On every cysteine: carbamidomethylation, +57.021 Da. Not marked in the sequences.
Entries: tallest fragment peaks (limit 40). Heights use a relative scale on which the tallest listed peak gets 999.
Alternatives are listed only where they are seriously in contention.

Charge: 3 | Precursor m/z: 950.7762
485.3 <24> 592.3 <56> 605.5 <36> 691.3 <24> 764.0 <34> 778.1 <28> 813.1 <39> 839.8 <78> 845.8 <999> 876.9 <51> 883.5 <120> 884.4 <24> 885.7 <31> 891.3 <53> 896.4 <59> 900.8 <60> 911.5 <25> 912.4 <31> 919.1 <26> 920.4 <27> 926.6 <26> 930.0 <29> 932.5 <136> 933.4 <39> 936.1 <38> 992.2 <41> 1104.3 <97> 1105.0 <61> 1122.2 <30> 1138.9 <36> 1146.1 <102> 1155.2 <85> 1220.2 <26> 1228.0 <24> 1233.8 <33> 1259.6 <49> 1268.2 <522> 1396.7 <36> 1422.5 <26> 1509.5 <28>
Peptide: DSLPETPTSGIGGSLDNPPS[Phospho]PEHPLQK (0.80) or DSLPETPTSGIGGS[Phospho]LDNPPSPEHPLQK (0.05)
Localization is not certain.
From protein: Uncharacterized protein (Exoc3l2, Q9D431)
Position in protein: 213-239
Protein's organism: Mus musculus
Neutral mass: 2849.307 Da
Fragment assignments (best match):
y4 485.3
y16 2+ 876.9
y21 2+ 1104.3
y22 2+ 1155.2
y24 2+ 1268.2
y24 3+ 845.8
y25 3+ 883.5
y22-H2O 2+ 1146.1

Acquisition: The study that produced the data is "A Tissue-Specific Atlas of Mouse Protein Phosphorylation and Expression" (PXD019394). The sample originates from Mus musculus. The sample: run type: fraction series; material: testis; extract: phosphopeptides, SCX-IMAC enrichment; fraction: 6. Digest: trypsin. Spectra from LTQ Orbitrap, fragmentation method CID. Fragments were measured at unit resolution, so match them within 0.5 m/z.